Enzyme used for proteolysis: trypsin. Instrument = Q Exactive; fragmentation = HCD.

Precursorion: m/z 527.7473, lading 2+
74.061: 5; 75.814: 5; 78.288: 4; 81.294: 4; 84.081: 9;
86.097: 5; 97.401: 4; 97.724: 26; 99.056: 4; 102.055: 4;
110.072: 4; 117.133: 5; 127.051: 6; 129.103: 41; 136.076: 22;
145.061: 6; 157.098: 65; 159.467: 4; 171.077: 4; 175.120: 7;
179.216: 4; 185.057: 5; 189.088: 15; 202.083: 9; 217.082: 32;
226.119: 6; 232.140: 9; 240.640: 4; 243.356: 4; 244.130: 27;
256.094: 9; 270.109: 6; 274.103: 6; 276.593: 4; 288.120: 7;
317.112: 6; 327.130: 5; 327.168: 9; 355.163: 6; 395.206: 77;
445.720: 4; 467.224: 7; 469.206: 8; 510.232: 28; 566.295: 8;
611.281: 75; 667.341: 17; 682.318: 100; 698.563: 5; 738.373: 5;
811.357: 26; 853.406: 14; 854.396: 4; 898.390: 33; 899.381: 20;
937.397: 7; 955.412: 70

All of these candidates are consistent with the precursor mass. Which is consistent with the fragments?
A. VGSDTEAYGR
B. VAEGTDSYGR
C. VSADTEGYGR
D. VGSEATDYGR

Candidate D. Ion types: b and y; matched: 8 for A, 4 for B, 5 for C and 11 for D.

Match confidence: very strong, 99%
What each peak is: 74.061 -> imm T, 102.055 -> imm E, 127.051 -> GS-H2O internal, 129.103 -> a2, 136.076 -> imm Y, 145.061 -> GS internal, 157.098 -> b2, 175.120 -> y1, 189.088 -> SE-CO internal, 217.082 -> SE internal, 226.119 -> b3-H2O, 232.140 -> y2, 244.130 -> b3, 256.094 -> GSE-H2O internal, 270.109 -> SEA-H2O internal, 274.103 -> GSE internal, 288.120 -> SEA internal, 355.163 -> b4-H2O, 395.206 -> y3, 469.206 -> y9-H2O 2+, 510.232 -> y4, 611.281 -> y5, 682.318 -> y6, 811.357 -> y7, 898.390 -> y8, 937.397 -> y9-H2O, 955.412 -> y9